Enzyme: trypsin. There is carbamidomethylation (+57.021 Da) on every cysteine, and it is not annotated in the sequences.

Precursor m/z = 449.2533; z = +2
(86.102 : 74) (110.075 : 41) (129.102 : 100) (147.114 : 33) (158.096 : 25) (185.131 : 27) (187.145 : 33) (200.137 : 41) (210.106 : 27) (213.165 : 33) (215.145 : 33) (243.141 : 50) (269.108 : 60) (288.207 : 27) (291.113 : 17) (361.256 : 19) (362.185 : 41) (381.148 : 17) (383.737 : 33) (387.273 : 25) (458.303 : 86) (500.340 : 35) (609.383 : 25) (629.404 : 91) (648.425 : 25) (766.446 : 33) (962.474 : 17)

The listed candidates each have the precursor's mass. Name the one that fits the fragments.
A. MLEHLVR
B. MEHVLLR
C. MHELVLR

MHELVLR, listed as C.

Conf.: 85%
Annotated peaks:
- 288.21: y2
- 387.27: y3
- 629.40: y5
- 766.45: y6
- 383.74: y6^2+
- 269.11: b2
- 158.10: y1-17